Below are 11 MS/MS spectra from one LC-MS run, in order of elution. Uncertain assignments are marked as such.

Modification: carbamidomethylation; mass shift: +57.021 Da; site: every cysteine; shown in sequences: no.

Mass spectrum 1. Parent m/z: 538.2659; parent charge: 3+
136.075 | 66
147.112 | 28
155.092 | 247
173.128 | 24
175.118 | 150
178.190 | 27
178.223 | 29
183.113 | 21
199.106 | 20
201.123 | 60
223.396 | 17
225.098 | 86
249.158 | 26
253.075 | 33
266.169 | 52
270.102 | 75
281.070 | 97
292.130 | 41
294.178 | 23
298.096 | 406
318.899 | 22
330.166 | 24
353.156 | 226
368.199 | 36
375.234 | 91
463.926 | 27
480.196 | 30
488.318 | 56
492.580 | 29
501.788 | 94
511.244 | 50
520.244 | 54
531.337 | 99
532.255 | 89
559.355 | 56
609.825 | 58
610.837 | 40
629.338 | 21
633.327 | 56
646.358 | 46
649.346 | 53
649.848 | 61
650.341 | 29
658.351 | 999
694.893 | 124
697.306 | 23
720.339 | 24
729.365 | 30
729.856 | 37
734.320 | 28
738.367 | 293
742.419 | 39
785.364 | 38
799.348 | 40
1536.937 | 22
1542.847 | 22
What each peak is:
y1 +R	175.118
y4 +SLR	531.337
y4²⁺	266.169
y5 +D	646.358
y9²⁺	501.788
y11²⁺ +SE	609.825
y12²⁺ +P	658.351
y13²⁺ +C	738.367
y13³⁺	492.580
b2 +HC	298.096
y5-NH3	629.338
y6-NH3	742.419
y12-H2O²⁺	649.346
y13-H2O²⁺	729.365
y13-NH3²⁺	729.856
a2	270.102
internal SL-CO	173.128
internal SL-H2O	183.113
internal SL	201.123
y12-H2O²⁺ M+1	649.848
Best candidate: HCPSEGSVLDSLRR
How sure: confident, 99%

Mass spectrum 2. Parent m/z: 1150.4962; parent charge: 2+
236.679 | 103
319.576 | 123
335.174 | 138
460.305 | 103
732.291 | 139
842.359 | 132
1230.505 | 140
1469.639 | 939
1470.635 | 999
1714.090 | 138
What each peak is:
y7	842.359
y10 +EQM	1230.505
y13 +PAA	1469.639
b6	732.291
y13 M+1	1470.635
Best candidate: MLDEQDVPAAEQMCFETSAK
How sure: possible, 60%

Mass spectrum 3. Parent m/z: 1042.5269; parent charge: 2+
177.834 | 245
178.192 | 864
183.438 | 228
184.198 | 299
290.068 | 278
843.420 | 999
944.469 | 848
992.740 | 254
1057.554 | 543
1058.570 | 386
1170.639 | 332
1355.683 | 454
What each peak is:
y7	843.420
y8 +T	944.469
y9 +L	1057.554
y10 +L	1170.639
Best candidate: ELQTEQGQLLTPEEVVDR
How sure: possible, 60%

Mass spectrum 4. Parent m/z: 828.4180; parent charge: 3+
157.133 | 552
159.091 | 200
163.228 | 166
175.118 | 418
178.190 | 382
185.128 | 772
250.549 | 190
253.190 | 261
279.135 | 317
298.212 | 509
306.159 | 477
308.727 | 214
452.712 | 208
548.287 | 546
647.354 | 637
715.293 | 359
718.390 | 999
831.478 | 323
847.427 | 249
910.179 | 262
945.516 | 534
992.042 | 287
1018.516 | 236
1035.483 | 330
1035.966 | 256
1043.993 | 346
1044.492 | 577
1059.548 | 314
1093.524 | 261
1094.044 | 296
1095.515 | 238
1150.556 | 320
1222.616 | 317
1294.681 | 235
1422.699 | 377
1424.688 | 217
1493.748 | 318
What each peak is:
y1 +R	175.118
y2 +M	306.159
y4 +LE	548.287
y5 +V	647.354
y6 +A	718.390
y7 +L	831.478
y8 +N	945.516
y9 +N	1059.548
y10 +Y	1222.616
y12 +EA	1422.699
y13 +A	1493.748
y18²⁺	1043.993
y19²⁺ +V	1093.524
b2 +LA	185.128
b3 +L	298.212
b13	1424.688
y18-NH3²⁺	1035.483
a2	157.133
y18²⁺ M+1	1044.492
Best candidate: LALVNNNNHAEAYNNLAVLEMR
How sure: confident, 99%

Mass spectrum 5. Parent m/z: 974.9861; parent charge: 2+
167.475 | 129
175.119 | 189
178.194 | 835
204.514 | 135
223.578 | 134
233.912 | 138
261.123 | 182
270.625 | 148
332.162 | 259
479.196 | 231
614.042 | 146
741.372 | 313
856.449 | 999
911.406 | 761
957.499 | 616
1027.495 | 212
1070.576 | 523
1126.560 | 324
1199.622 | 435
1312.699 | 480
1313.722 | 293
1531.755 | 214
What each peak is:
y1 +R	175.119
y7	856.449
y8 +T	957.499
y9 +L	1070.576
y10 +E	1199.622
y11 +L	1312.699
internal PY	261.123
internal APY	332.162
internal PYAM(ox)	479.196
Best candidate: SAPYAM(ox)LELTPEEVVQR
How sure: probable, 90%

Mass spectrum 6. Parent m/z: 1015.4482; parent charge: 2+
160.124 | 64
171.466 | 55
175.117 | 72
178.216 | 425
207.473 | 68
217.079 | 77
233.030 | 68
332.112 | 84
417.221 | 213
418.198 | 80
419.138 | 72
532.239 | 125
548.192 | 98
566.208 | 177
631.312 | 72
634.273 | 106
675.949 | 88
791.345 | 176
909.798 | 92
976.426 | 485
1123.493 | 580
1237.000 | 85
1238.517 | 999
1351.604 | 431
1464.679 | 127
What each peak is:
y1 +R	175.117
y3 +QN	417.221
y4 +D	532.239
y5 +V	631.312
y6 +C	791.345
y8 +GQ	976.426
y9 +F	1123.493
y10 +D	1238.517
y11 +L	1351.604
y12 +L	1464.679
b5	566.208
b5-H2O	548.192
internal SDTD	419.138
Best candidate: FSDTDLLDFGQCVDQNR
How sure: confident, 99%

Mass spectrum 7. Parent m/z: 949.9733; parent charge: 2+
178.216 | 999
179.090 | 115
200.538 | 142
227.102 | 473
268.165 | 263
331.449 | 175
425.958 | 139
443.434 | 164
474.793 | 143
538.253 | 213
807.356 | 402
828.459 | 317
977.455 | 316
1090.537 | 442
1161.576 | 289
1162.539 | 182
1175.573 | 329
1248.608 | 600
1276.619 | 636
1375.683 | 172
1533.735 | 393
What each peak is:
y6	807.356
y8 +AV	977.455
y9 +L	1090.537
y10 +A	1161.576
y11 +S	1248.608
b5	538.253
Best candidate: (pyro)-QISPELSALAVYCHATR
How sure: probable, 90%
Another precursor seems to contribute: GLPVASVTSMEPLDLSGAR (2+, m/z 950.49): b3 268.165, y11 1175.573, y12 1276.619, y13 1375.683

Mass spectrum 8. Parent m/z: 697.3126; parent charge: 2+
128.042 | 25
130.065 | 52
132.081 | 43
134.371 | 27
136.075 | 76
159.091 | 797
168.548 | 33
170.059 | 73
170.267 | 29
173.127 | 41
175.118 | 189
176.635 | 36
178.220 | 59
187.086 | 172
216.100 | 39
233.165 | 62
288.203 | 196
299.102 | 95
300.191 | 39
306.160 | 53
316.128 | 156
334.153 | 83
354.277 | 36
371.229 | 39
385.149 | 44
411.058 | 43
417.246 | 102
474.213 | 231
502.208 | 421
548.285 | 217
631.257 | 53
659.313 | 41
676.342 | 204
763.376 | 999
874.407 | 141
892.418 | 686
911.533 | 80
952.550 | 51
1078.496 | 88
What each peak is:
y1 +R	175.118
y2 +L	288.203
y3 +E	417.246
y4 +M	548.285
y5 +Q	676.342
y6 +S	763.376
y7 +E	892.418
y8 +W	1078.496
b3 +(pyro)-QGF	316.128
b4 +W	502.208
b5 +E	631.257
y5-NH3	659.313
y7-H2O	874.407
b3-NH3	299.102
a4	474.213
internal SQ	216.100
internal FW-CO	306.160
internal FW	334.153
immonium W	159.091
Best candidate: (pyro)-QGFWESQMELR
How sure: confident, 99%

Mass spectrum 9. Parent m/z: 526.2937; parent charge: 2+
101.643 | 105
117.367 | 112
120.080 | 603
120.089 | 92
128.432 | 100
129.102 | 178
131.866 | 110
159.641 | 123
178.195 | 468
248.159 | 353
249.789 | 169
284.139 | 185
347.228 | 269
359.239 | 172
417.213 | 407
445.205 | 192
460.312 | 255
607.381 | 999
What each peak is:
y2 +TK	248.159
y3 +V	347.228
y4 +I	460.312
y5 +F	607.381
b4	445.205
y1-H2O	129.102
a4	417.213
immonium F	120.080
Best candidate: (pyro)-QSFVFIVTK
How sure: confident, 99%

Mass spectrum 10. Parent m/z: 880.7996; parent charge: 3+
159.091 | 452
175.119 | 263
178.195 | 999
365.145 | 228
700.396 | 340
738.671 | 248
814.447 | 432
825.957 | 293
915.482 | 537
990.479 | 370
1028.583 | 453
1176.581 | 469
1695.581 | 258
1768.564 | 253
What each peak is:
y1 +R	175.119
y6	700.396
y7 +N	814.447
y8 +T	915.482
y9 +L	1028.583
y15²⁺	825.957
b3 +SNY	365.145
b9	990.479
Best candidate: SNYTPITNVPPEVTVLTNSPVELR
How sure: probable, 90%

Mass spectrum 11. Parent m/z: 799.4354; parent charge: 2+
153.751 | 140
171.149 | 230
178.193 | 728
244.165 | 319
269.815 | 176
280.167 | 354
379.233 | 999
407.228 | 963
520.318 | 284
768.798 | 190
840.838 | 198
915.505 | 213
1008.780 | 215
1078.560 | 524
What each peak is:
y2 +PK	244.165
y9	915.505
y10 +Y	1078.560
b4	407.228
b5 +I	520.318
a3	280.167
a4	379.233
Best candidate: (pyro)-QPVVIYSSPGVMLPK
How sure: probable, 90%

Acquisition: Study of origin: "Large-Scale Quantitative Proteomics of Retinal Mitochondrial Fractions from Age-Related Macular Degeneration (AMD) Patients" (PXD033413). This sample is of Homo sapiens origin. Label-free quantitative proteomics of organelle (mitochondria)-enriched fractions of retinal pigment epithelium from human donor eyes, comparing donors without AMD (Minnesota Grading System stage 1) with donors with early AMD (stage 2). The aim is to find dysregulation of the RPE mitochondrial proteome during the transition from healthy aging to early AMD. The peptides come from proteins digested with trypsin. The mass spectrometer used for acquisition was Orbitrap Fusion Lumos.